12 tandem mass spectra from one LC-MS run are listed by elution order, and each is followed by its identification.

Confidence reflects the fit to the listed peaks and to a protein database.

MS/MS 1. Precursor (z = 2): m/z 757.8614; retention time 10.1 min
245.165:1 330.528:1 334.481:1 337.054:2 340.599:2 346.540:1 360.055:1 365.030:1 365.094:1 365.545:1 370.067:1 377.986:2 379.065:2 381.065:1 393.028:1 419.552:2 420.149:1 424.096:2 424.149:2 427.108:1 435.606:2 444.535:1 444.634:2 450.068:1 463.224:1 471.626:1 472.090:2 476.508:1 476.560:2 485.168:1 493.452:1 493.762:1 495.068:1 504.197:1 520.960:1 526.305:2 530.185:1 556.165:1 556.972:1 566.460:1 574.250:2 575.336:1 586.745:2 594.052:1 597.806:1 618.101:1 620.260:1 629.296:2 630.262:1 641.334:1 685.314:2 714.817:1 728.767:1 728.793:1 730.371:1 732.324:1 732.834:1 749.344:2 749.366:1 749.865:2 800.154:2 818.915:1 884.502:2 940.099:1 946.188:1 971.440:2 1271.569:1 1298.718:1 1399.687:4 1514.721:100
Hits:
1. DQGNDTPSRGSGVPK, 0.90
Theoretical neutral mass: 1513.7121 Da
Error: -2.5 ppm
Cleavages seen: 5 of 14
Matched peaks: y6-H2O (526.305), b5 (530.185), b12 2+ (586.745), p-NH3 2+ (749.344), y9 (884.502), b13 (1271.569), y14 (1399.687), p (1514.721)

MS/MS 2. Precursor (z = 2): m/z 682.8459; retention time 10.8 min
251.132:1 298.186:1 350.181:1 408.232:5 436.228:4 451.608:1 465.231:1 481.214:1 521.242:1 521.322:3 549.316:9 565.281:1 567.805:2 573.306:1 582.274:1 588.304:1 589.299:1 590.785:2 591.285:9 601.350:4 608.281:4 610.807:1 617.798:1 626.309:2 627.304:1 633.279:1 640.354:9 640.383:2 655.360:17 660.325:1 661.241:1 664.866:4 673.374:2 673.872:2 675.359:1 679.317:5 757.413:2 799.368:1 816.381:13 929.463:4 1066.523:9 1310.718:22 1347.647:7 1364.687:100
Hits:
1. LANHIHASSQMR, 0.99
Theoretical neutral mass: 1363.6779 Da
Error: -0.5 ppm
Cleavages seen: 8 of 11
Matched peaks: a4 (408.232), b4 (436.228), y8 2+ (465.231), y4 (521.242), a5 (521.322), b5 (549.316), y10-NH3 2+ (582.274), y10 2+ (590.785), y5 (608.281), y11-NH3 2+ (617.798), y11 2+ (626.309), y6 (679.317), b7 (757.413), y7 (816.381), y8 (929.463), y9 (1066.523), p (1364.687)

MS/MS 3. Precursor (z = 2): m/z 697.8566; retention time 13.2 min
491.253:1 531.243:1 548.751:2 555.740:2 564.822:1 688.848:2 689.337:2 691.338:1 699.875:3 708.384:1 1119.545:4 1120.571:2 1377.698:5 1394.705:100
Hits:
1. KGIEGSDRFETR, 0.90
Theoretical neutral mass: 1393.6950 Da
Error: +2.6 ppm
Cleavages seen: 3 of 11
Matched peaks: y9 2+ (548.751), p-H2O 2+ (688.848), p-NH3 2+ (689.337), y5 (708.384), b10 (1119.545), p (1394.705)

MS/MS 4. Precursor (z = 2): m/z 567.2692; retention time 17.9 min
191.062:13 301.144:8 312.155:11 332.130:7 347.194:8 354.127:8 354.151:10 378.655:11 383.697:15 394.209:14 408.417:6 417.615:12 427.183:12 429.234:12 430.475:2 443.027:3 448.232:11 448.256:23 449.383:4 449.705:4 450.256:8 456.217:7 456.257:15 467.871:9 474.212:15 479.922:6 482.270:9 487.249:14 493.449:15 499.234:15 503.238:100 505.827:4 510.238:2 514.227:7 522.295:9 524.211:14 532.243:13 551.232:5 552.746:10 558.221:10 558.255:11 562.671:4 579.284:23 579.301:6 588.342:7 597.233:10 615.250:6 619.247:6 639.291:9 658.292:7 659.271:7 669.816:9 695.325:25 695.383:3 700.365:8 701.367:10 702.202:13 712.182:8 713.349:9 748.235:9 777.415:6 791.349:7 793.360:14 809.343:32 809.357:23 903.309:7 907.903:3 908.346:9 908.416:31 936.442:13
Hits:
1. AGPVDDMTTAR, 0.99
Theoretical neutral mass: 1132.5183 Da
Error: +4.9 ppm
Cleavages seen: 5 of 10
Matched peaks: int. PVD (312.155), int. PVDD (427.183), y4 (448.256), y9 2+ (503.238), int. PVDDM (558.221), p-H2O 2+ (558.255), y5 (579.284), int. PVDDMT (659.271), y7-H2O (791.349), y7 (809.343), y8 (908.416)

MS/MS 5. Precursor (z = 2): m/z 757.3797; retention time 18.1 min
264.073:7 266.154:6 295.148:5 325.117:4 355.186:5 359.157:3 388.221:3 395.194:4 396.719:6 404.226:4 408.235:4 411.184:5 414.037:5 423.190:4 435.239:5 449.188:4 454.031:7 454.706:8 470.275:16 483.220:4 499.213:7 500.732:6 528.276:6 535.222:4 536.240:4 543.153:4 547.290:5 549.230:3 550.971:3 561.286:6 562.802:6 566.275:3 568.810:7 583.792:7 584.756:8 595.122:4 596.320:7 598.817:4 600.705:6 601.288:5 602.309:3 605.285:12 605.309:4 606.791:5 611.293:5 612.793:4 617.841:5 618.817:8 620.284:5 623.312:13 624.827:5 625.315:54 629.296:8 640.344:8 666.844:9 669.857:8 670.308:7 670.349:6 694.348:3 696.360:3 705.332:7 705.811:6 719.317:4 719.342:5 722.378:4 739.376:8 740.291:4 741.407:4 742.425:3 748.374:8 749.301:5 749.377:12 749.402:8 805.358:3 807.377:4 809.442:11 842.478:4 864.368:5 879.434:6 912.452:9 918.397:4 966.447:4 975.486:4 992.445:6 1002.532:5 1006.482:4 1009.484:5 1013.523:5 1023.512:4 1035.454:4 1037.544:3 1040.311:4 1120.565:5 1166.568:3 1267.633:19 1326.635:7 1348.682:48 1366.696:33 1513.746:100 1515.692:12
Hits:
1. DVKSTAHAVQETVE, 0.99
Theoretical neutral mass: 1512.7420 Da
Error: +1.9 ppm
Cleavages seen: 7 of 13
Matched peaks: int. QET (359.157), int. KSTA (388.221), b11 2+ (583.792), b6 (602.309), y5 (605.285), b12-H2O 2+ (625.315), b7 (739.376), p-H2O 2+ (748.374), y8 (912.452), y9-NH3 (966.447), b10 (1037.544), b11 (1166.568), b12 (1267.633), b13-H2O (1348.682), b13 (1366.696), p (1513.746)

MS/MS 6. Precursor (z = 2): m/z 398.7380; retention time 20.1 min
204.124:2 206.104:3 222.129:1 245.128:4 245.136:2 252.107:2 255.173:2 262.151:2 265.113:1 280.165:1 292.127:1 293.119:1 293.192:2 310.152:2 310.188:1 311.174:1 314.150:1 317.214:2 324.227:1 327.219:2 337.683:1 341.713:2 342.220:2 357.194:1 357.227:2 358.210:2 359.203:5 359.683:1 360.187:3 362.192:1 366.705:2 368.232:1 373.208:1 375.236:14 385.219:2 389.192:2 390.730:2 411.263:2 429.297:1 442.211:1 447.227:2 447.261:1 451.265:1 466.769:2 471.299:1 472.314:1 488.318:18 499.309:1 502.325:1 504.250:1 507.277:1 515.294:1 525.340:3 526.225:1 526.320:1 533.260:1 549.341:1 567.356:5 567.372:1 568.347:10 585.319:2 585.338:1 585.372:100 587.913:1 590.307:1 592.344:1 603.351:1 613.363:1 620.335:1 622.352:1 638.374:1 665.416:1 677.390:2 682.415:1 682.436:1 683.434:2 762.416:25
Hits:
1. NPPLLSR, 0.99
Theoretical neutral mass: 795.4603 Da
Error: +1.5 ppm
Cleavages seen: 6 of 6
Matched peaks: y2-NH3 (245.128), y2 (262.151), b3-NH3 (292.127), y5 2+ (293.192), int. PLL (324.227), y6 2+ (341.713), y3-H2O (357.227), y3-NH3 (358.210), y3 (375.236), int. PLLS (411.263), y4-NH3 (471.299), y4 (488.318), y5-H2O (567.356), y5-NH3 (568.347), y5 (585.372), b6 (622.352), y6 (682.415)

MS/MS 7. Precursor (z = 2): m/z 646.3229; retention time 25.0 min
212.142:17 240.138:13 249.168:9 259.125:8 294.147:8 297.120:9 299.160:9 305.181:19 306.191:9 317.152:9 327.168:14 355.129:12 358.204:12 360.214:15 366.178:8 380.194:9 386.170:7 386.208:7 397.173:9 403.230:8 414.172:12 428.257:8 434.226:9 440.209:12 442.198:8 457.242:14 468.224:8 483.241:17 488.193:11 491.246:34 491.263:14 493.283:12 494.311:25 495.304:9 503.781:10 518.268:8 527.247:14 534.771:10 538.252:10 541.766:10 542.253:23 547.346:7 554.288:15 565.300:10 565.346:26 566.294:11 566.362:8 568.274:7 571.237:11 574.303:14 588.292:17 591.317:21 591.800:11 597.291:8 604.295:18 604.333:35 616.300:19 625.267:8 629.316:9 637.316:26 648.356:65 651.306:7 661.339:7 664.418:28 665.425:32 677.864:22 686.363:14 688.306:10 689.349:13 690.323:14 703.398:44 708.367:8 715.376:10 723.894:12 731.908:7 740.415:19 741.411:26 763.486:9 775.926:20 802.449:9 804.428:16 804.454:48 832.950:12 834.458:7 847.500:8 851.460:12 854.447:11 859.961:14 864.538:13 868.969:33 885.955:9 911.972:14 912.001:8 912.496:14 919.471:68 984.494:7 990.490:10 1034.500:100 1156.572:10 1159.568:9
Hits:
1. GSLDDTVIGEGTK, 0.99
Theoretical neutral mass: 1290.6303 Da
Error: +0.7 ppm
Cleavages seen: 9 of 12
Matched peaks: b3-H2O (240.138), y3 (305.181), y4 (434.226), b5 (488.193), y5 (491.246), y11-H2O 2+ (565.300), b6-H2O (571.237), y11 2+ (574.303), y6 (604.333), p-H2O 2+ (637.316), y7-NH3 (686.363), b7 (688.306), y7 (703.398), y8 (804.454), y9 (919.471), y10 (1034.500)
Probably co-isolated: LSANADGKVSETVVAPHLK (3+, m/z 646.02): b5 (457.242), y4 (494.311), y5 (565.346), y6 (664.418), y7 (763.486)

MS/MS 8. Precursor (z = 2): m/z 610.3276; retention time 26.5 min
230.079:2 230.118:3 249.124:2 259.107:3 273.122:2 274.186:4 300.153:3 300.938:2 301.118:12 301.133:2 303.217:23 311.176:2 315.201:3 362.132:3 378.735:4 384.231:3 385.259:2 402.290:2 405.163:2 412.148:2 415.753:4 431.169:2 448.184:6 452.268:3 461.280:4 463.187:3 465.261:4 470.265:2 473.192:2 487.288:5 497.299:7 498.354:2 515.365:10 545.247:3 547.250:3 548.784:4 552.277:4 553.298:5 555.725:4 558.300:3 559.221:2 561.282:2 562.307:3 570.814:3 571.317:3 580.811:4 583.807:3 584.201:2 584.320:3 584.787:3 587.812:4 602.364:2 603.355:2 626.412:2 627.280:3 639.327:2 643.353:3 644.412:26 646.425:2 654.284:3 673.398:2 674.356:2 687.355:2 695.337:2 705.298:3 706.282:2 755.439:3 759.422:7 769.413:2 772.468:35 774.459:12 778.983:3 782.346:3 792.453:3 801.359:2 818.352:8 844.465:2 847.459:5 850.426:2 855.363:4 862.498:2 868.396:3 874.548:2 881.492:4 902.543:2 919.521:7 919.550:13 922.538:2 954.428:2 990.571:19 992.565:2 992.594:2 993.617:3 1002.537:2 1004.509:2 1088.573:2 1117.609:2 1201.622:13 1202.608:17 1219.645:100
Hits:
1. NDAFQELVRK, 0.99
Theoretical neutral mass: 1218.6357 Da
Error: +4.1 ppm
Cleavages seen: 8 of 9
Matched peaks: b2 (230.079), a3 (273.122), b3 (301.118), y2 (303.217), y3-NH3 (385.259), y3 (402.290), b4 (448.184), int. QELV (470.265), y4 (515.365), y9 2+ (553.298), b5-NH3 (559.221), y5 (644.412), y6-NH3 (755.439), y6 (772.468), b7 (818.352), y7 (919.550), y8 (990.571), y9-NH3 (1088.573), p (1219.645)

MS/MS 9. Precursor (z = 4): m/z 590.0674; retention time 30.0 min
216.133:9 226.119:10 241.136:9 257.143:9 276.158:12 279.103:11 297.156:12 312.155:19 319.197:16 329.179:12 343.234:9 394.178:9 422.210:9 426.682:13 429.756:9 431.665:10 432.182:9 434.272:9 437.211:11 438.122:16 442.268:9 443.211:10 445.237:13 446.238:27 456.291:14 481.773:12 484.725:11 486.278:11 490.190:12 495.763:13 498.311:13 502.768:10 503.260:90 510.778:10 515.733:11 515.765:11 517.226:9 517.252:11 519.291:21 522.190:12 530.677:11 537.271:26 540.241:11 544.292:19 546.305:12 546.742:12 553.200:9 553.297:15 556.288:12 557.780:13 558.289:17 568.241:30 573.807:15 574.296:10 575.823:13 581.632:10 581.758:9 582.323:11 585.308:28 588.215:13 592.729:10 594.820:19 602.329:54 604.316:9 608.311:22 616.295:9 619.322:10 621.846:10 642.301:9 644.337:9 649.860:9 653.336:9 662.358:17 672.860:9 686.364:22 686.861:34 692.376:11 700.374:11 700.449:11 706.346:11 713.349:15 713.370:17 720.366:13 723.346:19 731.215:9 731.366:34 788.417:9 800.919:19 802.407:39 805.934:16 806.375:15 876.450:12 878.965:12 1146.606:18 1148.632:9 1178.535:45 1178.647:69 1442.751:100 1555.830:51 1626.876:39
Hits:
1. GVTALGGRPHAEPQALAEVGEAAR, 0.90
Theoretical neutral mass: 2356.2248 Da
Error: +6.7 ppm
Cleavages seen: 10 of 23
Matched peaks: int. PQA (297.156), b4 (329.179), b5 (442.268), y4 (446.238), y5 (503.260), b16 3+ (519.291), b12 2+ (573.807), y6-NH3 (585.308), y6 (602.329), b14 2+ (686.364), b14 2+ iso1 (686.861), b15-NH3 2+ (713.370), y7 (731.366), y8 (802.407), b12 (1146.606), b15 (1442.751), b16 (1555.830), b17 (1626.876)

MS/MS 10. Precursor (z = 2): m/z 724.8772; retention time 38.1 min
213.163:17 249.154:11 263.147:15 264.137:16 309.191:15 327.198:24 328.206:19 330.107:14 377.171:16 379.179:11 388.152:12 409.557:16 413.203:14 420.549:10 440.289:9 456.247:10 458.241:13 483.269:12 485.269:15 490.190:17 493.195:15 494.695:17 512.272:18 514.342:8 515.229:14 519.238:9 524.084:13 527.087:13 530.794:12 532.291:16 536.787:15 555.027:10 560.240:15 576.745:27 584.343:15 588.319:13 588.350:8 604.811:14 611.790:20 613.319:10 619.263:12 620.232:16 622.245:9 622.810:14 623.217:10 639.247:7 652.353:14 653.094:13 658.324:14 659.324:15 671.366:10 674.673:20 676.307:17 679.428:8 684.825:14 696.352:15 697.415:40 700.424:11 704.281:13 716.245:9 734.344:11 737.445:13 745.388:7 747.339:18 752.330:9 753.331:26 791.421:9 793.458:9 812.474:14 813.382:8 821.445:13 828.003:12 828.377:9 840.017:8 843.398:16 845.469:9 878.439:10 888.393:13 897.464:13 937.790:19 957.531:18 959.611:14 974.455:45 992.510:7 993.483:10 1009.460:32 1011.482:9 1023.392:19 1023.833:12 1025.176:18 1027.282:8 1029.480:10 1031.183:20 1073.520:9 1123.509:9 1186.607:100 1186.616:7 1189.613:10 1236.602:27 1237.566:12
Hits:
1. LVGGIKEPYNDML, 0.99
Theoretical neutral mass: 1447.7381 Da
Error: +1.2 ppm
Cleavages seen: 7 of 12
Matched peaks: b2 (213.163), y2 (263.147), b4-H2O (309.191), b4 (327.198), b5 (440.289), int. PYND (490.190), b12 2+ (659.324), b7 (697.415), y6 (752.330), b9 (957.531), y8 (1009.460), b11 (1186.607), y11 (1236.602)

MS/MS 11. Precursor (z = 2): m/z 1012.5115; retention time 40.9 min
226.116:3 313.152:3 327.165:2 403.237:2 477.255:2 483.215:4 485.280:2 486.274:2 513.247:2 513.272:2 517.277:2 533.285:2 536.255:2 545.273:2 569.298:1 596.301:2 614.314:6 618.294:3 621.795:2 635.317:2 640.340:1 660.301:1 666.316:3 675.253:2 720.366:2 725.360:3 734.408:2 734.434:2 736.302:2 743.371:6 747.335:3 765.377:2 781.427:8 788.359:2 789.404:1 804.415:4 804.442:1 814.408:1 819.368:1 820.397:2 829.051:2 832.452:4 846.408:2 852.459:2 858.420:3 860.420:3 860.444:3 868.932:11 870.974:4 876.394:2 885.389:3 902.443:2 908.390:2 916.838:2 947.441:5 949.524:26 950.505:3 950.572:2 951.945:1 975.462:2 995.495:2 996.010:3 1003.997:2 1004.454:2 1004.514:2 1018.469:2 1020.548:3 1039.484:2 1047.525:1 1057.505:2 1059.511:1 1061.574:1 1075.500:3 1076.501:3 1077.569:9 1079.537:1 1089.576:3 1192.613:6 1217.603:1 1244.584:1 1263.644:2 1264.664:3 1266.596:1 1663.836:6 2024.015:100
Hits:
1. LSSPQTFADGAPAPYGFGLK, 0.99
Theoretical neutral mass: 2023.0051 Da
Error: +1.7 ppm
Cleavages seen: 11 of 19
Matched peaks: int. GAP (226.116), int. SPQ (313.152), int. PQT (327.165), b5 (513.272), int. PQTFA (545.273), b6-H2O (596.301), b6 (614.314), int. PYGFGL (635.317), int. PQTFAD (660.301), b7-H2O (743.371), y7 (781.427), b8-H2O (814.408), y16 2+ (820.397), y8 (852.459), y17-NH3 2+ (860.420), y17 2+ (868.932), b9 (947.441), y9 (949.524), p-NH3 2+ (1003.997), b10 (1004.454), y10 (1020.548), b11-H2O (1057.505), b11 (1075.500), b11 iso1 (1076.501), y11 (1077.569), y12 (1192.613), y13 (1263.644), p (2024.015)

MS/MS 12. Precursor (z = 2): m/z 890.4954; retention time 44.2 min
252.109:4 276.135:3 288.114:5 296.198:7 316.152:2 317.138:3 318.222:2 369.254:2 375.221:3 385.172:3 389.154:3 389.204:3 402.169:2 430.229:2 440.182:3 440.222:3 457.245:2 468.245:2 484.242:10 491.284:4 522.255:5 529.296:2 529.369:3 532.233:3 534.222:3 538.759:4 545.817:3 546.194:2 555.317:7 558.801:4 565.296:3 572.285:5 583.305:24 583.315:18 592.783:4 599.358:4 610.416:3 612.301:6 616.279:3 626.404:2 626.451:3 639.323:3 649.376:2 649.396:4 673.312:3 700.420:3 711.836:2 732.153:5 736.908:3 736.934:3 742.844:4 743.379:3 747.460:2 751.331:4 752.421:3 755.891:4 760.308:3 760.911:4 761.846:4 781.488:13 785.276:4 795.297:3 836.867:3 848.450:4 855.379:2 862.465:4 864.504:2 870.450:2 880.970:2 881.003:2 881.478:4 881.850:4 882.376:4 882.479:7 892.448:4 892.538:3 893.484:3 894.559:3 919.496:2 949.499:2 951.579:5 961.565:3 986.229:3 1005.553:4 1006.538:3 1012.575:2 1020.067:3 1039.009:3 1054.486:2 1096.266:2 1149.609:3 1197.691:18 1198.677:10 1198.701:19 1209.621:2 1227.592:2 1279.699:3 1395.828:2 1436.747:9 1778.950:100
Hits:
1. TGEPVVPEVM[Oxidation]VPLVGLK, 0.90
Theoretical neutral mass: 1778.9852 Da
Error: -5.0 ppm
Cleavages seen: 5 of 16
Matched peaks: b3 (288.114), b4 (385.172), b5 (484.242), y5 (529.369), a6 (555.317), b6-H2O (565.296), b6 (583.305), y11 2+ (599.358), p-H2O 2+ (881.478), y11 (1197.691), y11 iso1 (1198.701), y13 (1395.828)

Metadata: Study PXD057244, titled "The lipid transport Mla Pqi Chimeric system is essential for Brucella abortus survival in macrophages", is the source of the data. The biological material was derived from Brucella abortus. Cells lysed with DDM buffer and sonicated; avidin blocking; MpcA-StrepTag affinity purification on MagStrep XT beads; FASP tryptic digestion; LC-MS/MS on a timsTOF Pro. Recorded for this sample: material: cell lysate; extract: Strep-tag affinity pull-down of MpcA (MagStrep XT beads). The peptides result from digestion with trypsin. Run on timsTOF Pro.